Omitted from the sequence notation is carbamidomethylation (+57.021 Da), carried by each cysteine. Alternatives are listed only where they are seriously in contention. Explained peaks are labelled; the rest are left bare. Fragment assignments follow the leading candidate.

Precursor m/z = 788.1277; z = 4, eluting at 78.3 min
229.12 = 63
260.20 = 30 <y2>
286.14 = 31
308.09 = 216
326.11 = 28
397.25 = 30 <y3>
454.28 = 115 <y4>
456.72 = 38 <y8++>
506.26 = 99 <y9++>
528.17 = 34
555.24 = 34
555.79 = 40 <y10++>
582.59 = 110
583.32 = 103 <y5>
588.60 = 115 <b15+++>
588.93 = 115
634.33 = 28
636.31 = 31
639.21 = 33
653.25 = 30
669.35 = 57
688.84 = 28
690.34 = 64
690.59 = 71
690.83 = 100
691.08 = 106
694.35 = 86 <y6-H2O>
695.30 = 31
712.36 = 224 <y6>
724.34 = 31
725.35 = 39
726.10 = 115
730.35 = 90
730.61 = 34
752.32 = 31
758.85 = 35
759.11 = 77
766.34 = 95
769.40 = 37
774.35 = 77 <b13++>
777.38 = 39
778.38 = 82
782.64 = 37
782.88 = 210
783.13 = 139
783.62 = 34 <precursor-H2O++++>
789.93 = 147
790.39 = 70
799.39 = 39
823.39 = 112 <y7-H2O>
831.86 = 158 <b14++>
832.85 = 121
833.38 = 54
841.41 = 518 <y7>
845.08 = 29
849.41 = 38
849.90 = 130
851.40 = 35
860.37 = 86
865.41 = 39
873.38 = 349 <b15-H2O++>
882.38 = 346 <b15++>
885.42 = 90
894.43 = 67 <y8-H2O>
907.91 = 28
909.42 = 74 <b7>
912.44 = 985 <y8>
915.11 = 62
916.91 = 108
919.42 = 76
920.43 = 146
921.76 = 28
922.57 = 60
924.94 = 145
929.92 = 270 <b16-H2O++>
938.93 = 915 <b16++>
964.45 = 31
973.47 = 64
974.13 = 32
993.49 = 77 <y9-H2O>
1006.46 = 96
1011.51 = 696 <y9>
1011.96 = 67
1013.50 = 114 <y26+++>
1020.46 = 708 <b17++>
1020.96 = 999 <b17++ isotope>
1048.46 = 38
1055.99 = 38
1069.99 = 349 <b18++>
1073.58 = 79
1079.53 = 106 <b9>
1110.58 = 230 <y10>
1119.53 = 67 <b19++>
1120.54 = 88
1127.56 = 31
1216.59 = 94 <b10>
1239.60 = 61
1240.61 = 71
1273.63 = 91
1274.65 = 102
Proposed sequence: [-17.0265]-QFHVREEGLHGNCDTLYVVAEEEGHLK (very strong, 99%)
Precursor error: +4.6 ppm | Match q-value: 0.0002 | Observed mass: 3148.482 Da | Residues the ladder does not order: F2-E7, G8-L9, G11-C13, L26-K27

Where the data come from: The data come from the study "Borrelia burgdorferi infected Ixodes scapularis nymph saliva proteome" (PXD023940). The sample: organism: Ixodes scapularis; material: saliva. Protease: trypsin. Spectrometer: Q Exactive.